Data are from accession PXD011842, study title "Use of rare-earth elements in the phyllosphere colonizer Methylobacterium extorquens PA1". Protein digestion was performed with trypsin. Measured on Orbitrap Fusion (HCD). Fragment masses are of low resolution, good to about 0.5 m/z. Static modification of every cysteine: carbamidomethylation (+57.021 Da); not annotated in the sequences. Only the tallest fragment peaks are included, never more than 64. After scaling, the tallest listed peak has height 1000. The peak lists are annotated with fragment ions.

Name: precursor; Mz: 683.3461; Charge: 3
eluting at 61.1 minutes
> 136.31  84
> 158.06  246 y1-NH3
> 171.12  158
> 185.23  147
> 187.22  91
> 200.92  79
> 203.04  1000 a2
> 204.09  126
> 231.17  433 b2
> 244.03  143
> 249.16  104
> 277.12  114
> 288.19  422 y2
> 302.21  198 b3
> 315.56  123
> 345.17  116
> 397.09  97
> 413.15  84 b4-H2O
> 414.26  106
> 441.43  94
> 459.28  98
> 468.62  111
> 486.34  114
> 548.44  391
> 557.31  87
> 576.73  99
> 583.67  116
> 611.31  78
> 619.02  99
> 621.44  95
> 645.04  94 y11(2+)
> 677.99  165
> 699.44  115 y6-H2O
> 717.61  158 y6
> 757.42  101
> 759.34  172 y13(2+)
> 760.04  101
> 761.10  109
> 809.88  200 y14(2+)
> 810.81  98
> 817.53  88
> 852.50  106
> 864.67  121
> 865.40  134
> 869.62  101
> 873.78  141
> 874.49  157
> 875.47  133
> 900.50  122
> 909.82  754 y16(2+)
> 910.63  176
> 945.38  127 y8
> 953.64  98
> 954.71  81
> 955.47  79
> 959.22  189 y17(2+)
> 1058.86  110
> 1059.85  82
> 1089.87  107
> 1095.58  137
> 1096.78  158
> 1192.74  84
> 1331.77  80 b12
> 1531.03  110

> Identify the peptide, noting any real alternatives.
MVAETDLTEIEVEKGDLR [confident, 99%]

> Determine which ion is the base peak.
That's a2 at m/z 203.04, in other words the first 2 residues (MV), charge 1+, minus CO.

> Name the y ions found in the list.
y2, y6, y8, y11, y13, y14, y16 and y17.